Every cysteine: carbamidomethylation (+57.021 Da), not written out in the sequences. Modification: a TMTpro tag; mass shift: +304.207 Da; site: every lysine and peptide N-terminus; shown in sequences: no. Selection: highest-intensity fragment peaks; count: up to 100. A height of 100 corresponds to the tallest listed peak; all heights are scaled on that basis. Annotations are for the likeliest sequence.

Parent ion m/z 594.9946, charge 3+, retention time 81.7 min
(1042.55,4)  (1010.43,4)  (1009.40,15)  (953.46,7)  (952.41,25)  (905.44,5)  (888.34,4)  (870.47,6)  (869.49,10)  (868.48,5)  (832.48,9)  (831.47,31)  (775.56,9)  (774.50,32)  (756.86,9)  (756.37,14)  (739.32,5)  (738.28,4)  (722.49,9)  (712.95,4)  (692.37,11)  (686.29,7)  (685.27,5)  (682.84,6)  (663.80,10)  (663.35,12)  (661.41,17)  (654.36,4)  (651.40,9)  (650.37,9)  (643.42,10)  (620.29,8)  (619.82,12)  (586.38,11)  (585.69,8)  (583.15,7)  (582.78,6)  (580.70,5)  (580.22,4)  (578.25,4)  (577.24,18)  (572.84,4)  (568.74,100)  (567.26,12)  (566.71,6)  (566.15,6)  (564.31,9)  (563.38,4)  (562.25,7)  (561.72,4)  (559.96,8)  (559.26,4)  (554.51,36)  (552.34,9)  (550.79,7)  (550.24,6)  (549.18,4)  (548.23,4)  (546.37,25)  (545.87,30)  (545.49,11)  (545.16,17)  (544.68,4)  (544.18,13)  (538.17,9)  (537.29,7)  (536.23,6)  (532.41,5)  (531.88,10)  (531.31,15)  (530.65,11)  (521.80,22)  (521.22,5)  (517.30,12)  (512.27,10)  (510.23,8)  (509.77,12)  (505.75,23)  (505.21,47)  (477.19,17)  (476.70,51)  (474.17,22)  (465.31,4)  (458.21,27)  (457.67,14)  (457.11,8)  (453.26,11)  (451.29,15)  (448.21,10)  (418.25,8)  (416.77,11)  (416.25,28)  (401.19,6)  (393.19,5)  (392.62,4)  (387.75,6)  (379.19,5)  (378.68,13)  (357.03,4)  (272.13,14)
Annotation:
272.13: y2
401.19: y3
458.21: y4
545.16: y5
692.37: y6
952.41: y8
476.70: y8++
1009.40: y9
505.21: y9++
561.72: y10++
418.25: b1
517.30: b2
661.41: b4
774.50: b5
831.47: b6
619.82: b9++
663.35: b10++
756.86: b12++
643.42: b4-H2O
546.37: a3 or b8++
775.56: b5 M+1
832.48: b6 M+1
953.46: y8 M+1
1010.43: y9 M+1
Rank 1: IVGSIGPYFSGEPR 0.99
Monoisotopic mass: 1781.9637 Da | Share of listed intensity explained: 34% | Backbone bonds with an ion: 10 of 13 | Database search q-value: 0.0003 | Precursor neutral mass: 1781.962 Da

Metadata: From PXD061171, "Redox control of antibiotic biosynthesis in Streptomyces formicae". Species of origin: Streptomyces formicae. Recorded for this sample: material: whole-cell biomass; medium: SFM agar; time: 5 days growth. Digestion of the proteins employed trypsin. Instrument = Orbitrap Eclipse; fragmentation = CID. The fragment scans are low resolution (about ±0.5 m/z).